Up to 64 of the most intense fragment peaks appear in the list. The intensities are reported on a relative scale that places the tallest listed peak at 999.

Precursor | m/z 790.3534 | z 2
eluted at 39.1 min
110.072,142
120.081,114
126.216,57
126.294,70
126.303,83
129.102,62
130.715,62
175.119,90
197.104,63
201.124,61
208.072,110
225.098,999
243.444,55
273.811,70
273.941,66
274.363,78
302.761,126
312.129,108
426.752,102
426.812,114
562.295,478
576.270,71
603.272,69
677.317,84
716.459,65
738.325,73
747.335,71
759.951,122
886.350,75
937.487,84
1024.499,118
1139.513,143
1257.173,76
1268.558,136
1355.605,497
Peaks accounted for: 175.119 -> y1 +R, 562.295 -> y5, 677.317 -> y6 +D, 937.487 -> y8 +FL, 1024.499 -> y9 +S, 1139.513 -> y10 +D, 1268.558 -> y11 +E, 1355.605 -> y12 +S, 225.098 -> b2 +SH, 312.129 -> b3 +S, 738.325 -> y13-NH3++, 197.104 -> a2, 110.072 -> imm H, 120.081 -> imm F
Candidates:
* SHSEDSFLDGTQTR | very high, 99%
PTMs: none
Elemental formula: C64H98N20O27
Precursor error: +0.8 ppm
Bond coverage: 8 of 13
Source protein: Apolipoprotein lipid transfer particle (Apoltp, Q7KTG2)
Species: Drosophila melanogaster
Measured neutral mass: 1578.692 Da
Stretches of unproven order: S1-H2, F7-L8, G10-T13

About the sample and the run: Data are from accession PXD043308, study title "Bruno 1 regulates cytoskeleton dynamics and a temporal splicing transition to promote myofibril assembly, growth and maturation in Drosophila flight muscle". The origin of the sample is Drosophila melanogaster. The sample: material: flight muscle. The protease here was trypsin. Fragment spectra were generated by HCD and measured on Q Exactive HF.